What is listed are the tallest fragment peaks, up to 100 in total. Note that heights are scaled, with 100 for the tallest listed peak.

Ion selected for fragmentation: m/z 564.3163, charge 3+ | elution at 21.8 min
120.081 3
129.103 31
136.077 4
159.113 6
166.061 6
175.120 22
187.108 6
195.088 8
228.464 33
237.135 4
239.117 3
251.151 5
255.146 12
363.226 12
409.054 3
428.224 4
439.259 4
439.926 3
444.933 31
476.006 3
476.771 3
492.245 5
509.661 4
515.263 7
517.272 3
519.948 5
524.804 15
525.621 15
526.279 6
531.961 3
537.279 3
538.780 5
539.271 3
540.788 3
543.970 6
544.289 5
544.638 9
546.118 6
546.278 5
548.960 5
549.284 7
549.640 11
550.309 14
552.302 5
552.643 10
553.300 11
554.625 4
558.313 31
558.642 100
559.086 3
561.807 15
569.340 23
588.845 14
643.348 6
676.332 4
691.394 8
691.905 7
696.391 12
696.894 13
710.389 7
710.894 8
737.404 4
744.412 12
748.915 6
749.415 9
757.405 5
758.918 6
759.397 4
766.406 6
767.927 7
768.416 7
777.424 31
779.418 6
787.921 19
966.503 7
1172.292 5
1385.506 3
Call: VSGDRKPPERPTVPR - 0.99
PTMs: none; Calculated mass: 1689.9275 Da; Matched intensity: 44%; Bond coverage: 7 of 14; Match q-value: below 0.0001; Species: Homo sapiens; Measured neutral mass: 1689.927 Da
Peaks accounted for:
ion	m/z
a2	159.113
y1	175.120
b2	187.108
y2-NH3	255.146
y6++	363.226
b5	515.263
y9++	524.804
b10-NH3++	553.300
precursor-H2O+++	558.313
precursor-NH3+++	558.642
b10++	561.807
y5	569.340
y10++	588.845
b6	643.348
b13++	710.389
b13++ 13C	710.894
y13-NH3++	744.412
b14++	758.918
y14-NH3++	787.921
b9	966.503

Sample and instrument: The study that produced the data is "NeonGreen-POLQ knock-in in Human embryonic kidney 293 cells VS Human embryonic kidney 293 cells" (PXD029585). This sample is of Homo sapiens origin. Experimental condition: strain: HEK-293T; material: nuclear extract; extract: mNeonGreen-Trap immunoprecipitation. Enzyme: trypsin. How were the spectra acquired? On Orbitrap Exploris 480, using HCD.